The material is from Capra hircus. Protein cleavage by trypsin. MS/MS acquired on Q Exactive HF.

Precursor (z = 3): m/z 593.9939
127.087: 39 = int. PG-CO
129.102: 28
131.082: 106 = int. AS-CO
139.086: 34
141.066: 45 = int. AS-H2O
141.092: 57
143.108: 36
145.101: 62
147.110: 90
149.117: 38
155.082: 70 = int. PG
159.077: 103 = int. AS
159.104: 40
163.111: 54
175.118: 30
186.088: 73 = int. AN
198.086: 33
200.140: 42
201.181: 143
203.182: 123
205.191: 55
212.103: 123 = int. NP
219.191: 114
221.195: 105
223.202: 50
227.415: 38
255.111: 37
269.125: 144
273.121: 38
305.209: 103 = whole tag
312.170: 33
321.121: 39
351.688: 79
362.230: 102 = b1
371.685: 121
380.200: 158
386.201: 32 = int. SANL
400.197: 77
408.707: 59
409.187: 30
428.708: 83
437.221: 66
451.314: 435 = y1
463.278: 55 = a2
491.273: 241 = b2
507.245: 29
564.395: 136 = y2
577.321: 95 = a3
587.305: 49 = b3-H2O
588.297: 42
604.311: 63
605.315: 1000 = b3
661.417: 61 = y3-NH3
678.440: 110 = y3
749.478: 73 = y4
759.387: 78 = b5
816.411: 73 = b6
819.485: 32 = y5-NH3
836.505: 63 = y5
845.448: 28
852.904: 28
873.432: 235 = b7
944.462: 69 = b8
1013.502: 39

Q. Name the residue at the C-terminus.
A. Lysine [K].

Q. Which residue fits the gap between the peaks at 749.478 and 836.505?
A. The observed gap, 87.027, agrees with the residue mass of serine (S), 87.032.

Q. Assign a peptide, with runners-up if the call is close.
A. {"[iTRAQ8plex]-GENPGGGASANLK[iTRAQ8plex]": "99%"}

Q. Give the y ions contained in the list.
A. y1, y2, y3, y4 and y5.

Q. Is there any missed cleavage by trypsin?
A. There are none.

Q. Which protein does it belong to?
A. Spartin (A0A8C2PHU2), residues 650 to 662 (shared; other genes: 3).